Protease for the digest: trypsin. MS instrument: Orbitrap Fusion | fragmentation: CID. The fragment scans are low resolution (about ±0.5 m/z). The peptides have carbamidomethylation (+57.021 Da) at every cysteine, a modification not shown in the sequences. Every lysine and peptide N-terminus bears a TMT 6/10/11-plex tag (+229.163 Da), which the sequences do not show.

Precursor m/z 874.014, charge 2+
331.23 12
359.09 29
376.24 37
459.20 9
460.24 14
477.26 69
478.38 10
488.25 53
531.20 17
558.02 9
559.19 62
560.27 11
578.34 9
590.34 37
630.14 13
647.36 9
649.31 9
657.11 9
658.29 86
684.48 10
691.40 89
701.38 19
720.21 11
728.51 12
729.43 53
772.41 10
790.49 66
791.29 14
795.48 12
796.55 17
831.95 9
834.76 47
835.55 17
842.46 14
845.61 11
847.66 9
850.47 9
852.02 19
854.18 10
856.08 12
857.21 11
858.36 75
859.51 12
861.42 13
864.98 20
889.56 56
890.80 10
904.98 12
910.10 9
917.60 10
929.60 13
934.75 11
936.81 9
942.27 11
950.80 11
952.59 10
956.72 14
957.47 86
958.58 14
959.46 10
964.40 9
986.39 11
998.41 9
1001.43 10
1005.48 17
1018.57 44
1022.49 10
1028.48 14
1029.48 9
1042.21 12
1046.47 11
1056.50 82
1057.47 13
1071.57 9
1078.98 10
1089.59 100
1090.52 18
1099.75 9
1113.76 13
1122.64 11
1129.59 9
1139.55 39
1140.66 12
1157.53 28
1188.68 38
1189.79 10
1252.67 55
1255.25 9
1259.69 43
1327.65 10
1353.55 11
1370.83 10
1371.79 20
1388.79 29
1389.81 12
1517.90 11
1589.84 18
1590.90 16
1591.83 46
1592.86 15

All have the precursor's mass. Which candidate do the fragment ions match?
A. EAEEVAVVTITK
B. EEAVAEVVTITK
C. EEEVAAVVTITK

Candidate B: EEAVAEVVTITK. Totals of matched b and y ions: 15 for A, 22 for B and 16 for C.

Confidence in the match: very high
Assignments: a1 = 331.23; b1 = 359.09; y1 = 376.24; a2 or y2-NH3 = 460.24; y2 = 477.26; y2 13C = 478.38; b2 = 488.25; a3 = 531.20; b3 = 559.19; b3 13C = 560.27; y3 = 590.34; b4 = 658.29; y4 = 691.40; a5 = 701.38; b5 = 729.43; y5-H2O = 772.41; y5 = 790.49; y5 13C = 791.29; b6 = 858.36; b6 13C = 859.51; p-H2O^2 = 864.98; y6 = 889.56; b7 = 957.47; b7 13C = 958.58; y7 = 1018.57; b8 = 1056.50; b8 13C = 1057.47; y8-H2O = 1071.57; y8 = 1089.59; y8 13C = 1090.52; a9 = 1129.59; b9-H2O = 1139.55; b9-H2O 13C = 1140.66; b9 = 1157.53; y9 = 1188.68; y9 13C = 1189.79; b10-H2O = 1252.67; y10 = 1259.69; b11 = 1371.79; y11 = 1388.79; y11 13C = 1389.81